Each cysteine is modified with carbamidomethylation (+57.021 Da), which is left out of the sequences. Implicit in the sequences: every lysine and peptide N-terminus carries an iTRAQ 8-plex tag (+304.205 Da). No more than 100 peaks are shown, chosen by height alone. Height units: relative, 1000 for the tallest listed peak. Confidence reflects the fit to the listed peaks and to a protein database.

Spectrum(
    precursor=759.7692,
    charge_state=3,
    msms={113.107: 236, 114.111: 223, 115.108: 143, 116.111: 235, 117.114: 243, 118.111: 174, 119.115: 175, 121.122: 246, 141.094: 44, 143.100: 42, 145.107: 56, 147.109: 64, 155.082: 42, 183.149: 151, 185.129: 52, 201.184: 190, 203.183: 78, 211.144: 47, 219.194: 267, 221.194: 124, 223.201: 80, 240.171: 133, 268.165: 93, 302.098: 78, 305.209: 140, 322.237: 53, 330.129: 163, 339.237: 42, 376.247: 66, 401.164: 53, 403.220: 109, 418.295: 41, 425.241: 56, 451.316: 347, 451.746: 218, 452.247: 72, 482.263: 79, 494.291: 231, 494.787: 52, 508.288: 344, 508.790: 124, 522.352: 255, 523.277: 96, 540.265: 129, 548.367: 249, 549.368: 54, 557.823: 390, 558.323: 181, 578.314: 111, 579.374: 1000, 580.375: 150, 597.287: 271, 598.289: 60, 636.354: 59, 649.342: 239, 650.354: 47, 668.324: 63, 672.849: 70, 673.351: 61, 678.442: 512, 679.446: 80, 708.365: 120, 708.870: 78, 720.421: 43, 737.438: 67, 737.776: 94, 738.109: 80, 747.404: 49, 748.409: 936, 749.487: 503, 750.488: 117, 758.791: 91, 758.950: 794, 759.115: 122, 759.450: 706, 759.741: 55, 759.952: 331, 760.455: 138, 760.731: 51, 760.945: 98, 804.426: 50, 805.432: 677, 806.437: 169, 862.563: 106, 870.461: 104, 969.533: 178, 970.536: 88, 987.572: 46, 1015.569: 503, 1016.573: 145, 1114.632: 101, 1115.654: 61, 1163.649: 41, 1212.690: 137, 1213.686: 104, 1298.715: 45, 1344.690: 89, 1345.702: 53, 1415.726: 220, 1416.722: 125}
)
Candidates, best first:
* ASDAVGPIVDDAIAVGAK (confident)
Modified residues: only the fixed ones
Elemental formula: C86[13C]14H169N25[15N]2O32
Monoisotopic mass: 2276.2837 Da
Precursor error: +0.9 ppm
Bonds covered: 13 of 17
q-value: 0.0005
Protein's organism: Phaeodactylum tricornutum
Measured neutral mass: 2276.286 Da
Interpreted peaks: 451.32: y(1) +K | 522.35: y(2) +A | 579.37: y(3) +G | 678.44: y(4) +V | 749.49: y(5) +A | 862.56: y(6) +I | 1163.65: y(9) +DDA | 376.25: b(1) +A | 649.34: b(4) +SDA | 748.41: b(5) +V | 805.43: b(6) +G | 1015.57: b(8) +PI | 1114.63: b(9) +V | 1344.69: b(11) +DD | 1415.73: b(12) +A | 720.42: a(5) | 987.57: a(8) | 155.08: internal GP | 183.15: internal PI-CO | 185.13: internal AI | 211.14: internal PI | 268.17: internal GPI | 302.10: internal DDA | 330.13: internal VDD | 401.16: internal VDDA | 425.24: internal PIVD | 540.27: internal PIVDD | 305.21: intact tag | 113.11: tag reporter | 114.11: tag reporter | 115.11: tag reporter | 116.11: tag reporter | 117.11: tag reporter | 118.11: tag reporter | 119.12: tag reporter | 121.12: tag reporter | 580.38: y(3) iso1 | 679.45: y(4) iso1 | 750.49: y(5) iso1 | 806.44: b(6) iso1 | 1016.57: b(8) iso1 | 1345.70: b(11) iso1 | 1416.72: b(12) iso1

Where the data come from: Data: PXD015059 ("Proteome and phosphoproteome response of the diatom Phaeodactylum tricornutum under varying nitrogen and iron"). Source species: Phaeodactylum tricornutum. Sample conditions: material: cells. Proteins were cut into peptides with trypsin. These spectra were measured on LTQ Orbitrap Velos.